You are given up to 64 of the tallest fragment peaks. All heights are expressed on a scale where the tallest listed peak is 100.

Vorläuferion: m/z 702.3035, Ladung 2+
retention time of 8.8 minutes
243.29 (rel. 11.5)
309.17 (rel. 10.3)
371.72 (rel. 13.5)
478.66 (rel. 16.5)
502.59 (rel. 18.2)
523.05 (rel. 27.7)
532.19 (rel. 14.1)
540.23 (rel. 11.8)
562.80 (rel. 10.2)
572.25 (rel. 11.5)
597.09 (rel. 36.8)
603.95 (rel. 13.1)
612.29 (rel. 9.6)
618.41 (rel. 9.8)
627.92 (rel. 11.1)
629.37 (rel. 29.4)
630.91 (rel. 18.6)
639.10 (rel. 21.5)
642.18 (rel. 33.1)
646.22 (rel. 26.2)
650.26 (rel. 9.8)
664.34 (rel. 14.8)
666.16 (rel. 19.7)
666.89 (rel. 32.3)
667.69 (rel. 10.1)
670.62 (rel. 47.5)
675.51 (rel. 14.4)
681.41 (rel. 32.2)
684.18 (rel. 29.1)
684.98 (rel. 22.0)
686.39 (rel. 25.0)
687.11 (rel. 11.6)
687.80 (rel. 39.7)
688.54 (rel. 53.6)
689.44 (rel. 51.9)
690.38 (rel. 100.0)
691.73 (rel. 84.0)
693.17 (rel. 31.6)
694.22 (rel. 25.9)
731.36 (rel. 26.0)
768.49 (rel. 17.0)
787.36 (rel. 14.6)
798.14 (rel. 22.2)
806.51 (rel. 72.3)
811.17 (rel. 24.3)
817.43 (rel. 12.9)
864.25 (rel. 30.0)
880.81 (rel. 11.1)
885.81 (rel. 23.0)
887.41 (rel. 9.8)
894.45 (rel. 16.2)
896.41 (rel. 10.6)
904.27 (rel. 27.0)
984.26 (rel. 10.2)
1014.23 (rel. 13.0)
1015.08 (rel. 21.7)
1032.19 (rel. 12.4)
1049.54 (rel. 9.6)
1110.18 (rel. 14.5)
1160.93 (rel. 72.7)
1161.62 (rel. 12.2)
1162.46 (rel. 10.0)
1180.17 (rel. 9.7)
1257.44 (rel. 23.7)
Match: NQEQAM[Oxidation]YQTM[Oxidation]K
Probability: 99%
Molecular formula: C56H90N16O22S2 | Intensity explained: 14% | Backbone bonds with an ion: 6 of 10 | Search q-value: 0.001 | Protein: RpiR family transcriptional regulator (C8U37_11022, A0A2T5IJV9) | Position in protein: 28-38 | Taxon: Trichococcus patagoniensis
Peak identities:
243.29 (rel. 11.5) b2+
309.17 (rel. 10.3) ?
371.72 (rel. 13.5) ?
478.66 (rel. 16.5) ?
502.59 (rel. 18.2) ?
523.05 (rel. 27.7) y4+
532.19 (rel. 14.1) ?
540.23 (rel. 11.8) ?
562.80 (rel. 10.2) ?
572.25 (rel. 11.5) ?
597.09 (rel. 36.8) ?
603.95 (rel. 13.1) ?
612.29 (rel. 9.6) ?
618.41 (rel. 9.8) ?
627.92 (rel. 11.1) ?
629.37 (rel. 29.4) ?
630.91 (rel. 18.6) ?
639.10 (rel. 21.5) ?
642.18 (rel. 33.1) ?
646.22 (rel. 26.2) ?
650.26 (rel. 9.8) ?
664.34 (rel. 14.8) ?
666.16 (rel. 19.7) ?
666.89 (rel. 32.3) ?
667.69 (rel. 10.1) ?
670.62 (rel. 47.5) ?
675.51 (rel. 14.4) ?
681.41 (rel. 32.2) ?
684.18 (rel. 29.1) ?
684.98 (rel. 22.0) ?
686.39 (rel. 25.0) y5+
687.11 (rel. 11.6) ?
687.80 (rel. 39.7) ?
688.54 (rel. 53.6) ?
689.44 (rel. 51.9) ?
690.38 (rel. 100.0) ?
691.73 (rel. 84.0) ?
693.17 (rel. 31.6) precursor-H2O++
694.22 (rel. 25.9) ?
731.36 (rel. 26.0) ?
768.49 (rel. 17.0) ?
787.36 (rel. 14.6) ?
798.14 (rel. 22.2) ?
806.51 (rel. 72.3) ?
811.17 (rel. 24.3) ?
817.43 (rel. 12.9) ?
864.25 (rel. 30.0) b7-NH3+
880.81 (rel. 11.1) ?
885.81 (rel. 23.0) ?
887.41 (rel. 9.8) ?
894.45 (rel. 16.2) ?
896.41 (rel. 10.6) ?
904.27 (rel. 27.0) y7+
984.26 (rel. 10.2) ?
1014.23 (rel. 13.0) ?
1015.08 (rel. 21.7) ?
1032.19 (rel. 12.4) y8+
1049.54 (rel. 9.6) ?
1110.18 (rel. 14.5) ?
1160.93 (rel. 72.7) ?
1161.62 (rel. 12.2) y9+
1162.46 (rel. 10.0) y9+ isotope
1180.17 (rel. 9.7) ?
1257.44 (rel. 23.7) b10+

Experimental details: The biological material was derived from Trichococcus patagoniensis. The sample: strain: DSM 18806T; material: cells; treatment: growth at 30 °C; extract: French press lysate, in-gel tryptic digest; fraction: gel slice c. Digestion: trypsin. Mass spectrometer LTQ Orbitrap, fragmentation CID. Low-resolution MS/MS; allow 0.5 m/z on fragment masses.